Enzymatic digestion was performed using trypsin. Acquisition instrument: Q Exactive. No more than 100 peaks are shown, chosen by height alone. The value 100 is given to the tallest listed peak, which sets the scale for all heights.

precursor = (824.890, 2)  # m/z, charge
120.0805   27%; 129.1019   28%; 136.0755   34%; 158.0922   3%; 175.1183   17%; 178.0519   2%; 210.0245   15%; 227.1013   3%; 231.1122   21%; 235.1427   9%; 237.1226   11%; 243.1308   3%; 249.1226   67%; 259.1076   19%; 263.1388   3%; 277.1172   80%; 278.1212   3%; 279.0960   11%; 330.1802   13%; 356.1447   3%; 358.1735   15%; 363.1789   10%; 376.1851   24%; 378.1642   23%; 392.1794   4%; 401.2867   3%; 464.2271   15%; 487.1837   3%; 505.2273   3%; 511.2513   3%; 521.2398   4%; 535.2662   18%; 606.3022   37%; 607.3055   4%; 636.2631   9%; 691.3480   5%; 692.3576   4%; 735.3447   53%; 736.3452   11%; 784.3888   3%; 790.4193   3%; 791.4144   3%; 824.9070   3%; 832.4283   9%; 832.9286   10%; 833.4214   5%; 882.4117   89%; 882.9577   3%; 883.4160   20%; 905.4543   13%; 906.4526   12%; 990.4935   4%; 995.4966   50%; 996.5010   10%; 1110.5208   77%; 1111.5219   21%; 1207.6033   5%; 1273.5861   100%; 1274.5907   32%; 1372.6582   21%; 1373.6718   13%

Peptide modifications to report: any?
No, none to report.

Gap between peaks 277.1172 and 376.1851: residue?
Spacing 99.0679 -> valine (V), residue mass 99.0684.

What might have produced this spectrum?
EFVYDLFEAATGMR (secure, 99%)

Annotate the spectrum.
1273.5861 [y11], 882.4117 [y8], 277.1172 [b2], 1110.5208 [y10], 249.1226 [a2], 735.3447 [y7], 995.4966 [y9], 606.3022 [y6], 136.0755 [imm. Y], 1274.5907 [y11+i], 120.0805 [imm. F], 376.1851 [b3], 378.1642 [VYD internal], 1372.6582 [y12], 1111.5219 [y10+i], 883.4160 [y8+i], 259.1076 [b2-18], 535.2662 [y5], 175.1183 [y1], 358.1735 [b3-18], 464.2271 [y4], 1373.6718 [y12+i], 279.0960 [YD internal], 736.3452 [y7+i], 996.5010 [y9+i], 363.1789 [y3], 636.2631 [b5-18], 235.1427 [VY-28 internal], 392.1794 [YDL internal], 521.2398 [b4-18], 607.3055 [y6+i], 505.2273 [DLFE internal], 263.1388 [VY internal], 158.0922 [y1-17], 278.1212 [b2+i]

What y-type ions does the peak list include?
y1, y3, y4, y5, y6, y7, y8, y9, y10, y11 and y12.

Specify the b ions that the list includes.
b2 and b3.

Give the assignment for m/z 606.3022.
That peak, m/z 606.3022, is y6: the last 6 residues (AATGMR), charge 1+.

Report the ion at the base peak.
m/z 1273.5861 is labelled y11, which refers to the last 11 residues (YDLFEAATGMR), charge 1+.